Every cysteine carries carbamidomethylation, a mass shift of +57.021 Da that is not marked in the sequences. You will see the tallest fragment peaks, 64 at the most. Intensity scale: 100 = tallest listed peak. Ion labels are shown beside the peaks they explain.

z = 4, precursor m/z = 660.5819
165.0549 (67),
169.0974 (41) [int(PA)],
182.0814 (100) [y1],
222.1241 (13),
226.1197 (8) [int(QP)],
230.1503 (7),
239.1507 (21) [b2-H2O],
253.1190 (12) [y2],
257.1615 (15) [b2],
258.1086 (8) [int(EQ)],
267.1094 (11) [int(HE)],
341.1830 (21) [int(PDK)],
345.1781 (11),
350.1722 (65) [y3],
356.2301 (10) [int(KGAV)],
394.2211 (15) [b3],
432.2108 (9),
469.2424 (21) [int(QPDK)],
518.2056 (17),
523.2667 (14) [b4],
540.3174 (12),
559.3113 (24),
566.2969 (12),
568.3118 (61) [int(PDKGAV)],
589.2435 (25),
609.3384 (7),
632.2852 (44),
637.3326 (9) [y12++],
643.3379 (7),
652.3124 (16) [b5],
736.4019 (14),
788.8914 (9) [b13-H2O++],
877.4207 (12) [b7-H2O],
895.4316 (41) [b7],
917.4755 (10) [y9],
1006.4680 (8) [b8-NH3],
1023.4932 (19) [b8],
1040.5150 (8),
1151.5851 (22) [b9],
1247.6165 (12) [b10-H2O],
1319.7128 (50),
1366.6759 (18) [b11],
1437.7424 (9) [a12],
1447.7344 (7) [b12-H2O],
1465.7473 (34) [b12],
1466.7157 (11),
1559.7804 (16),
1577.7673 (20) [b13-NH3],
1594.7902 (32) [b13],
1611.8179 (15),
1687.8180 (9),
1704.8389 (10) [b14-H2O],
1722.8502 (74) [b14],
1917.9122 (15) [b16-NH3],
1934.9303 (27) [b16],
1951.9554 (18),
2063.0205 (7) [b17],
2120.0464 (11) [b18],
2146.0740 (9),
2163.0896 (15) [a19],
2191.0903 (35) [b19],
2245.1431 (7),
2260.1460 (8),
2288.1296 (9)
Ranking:
1. KQHEEKDQKNTVEQPDKGAVPAY: high
Modified residues: none
Elemental formula: C113H179N33O40
Theoretical neutral mass: 2638.2987 Da
Intensity explained: 68%
Bond coverage: 18 of 22
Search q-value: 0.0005
Species: Caenorhabditis elegans
Measured neutral mass: 2638.298 Da

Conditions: The analysed material came from Caenorhabditis elegans. Recorded for this sample: strain: syp-4::ha(ie29); gfp::cosa-1(meIs8); genotype: HA-tagged SYP-4, GFP-tagged COSA-1; material: meiotic nuclei from germline; time: young adult (48 hours after L1); medium: peptone-enriched nematode growth medium with E. coli OP50; treatment: bait: anti-HA antibody (SYP-4::HA); extract: anti-HA immunoprecipitation, in-gel digestion. Digestion of the proteins employed chymotrypsin.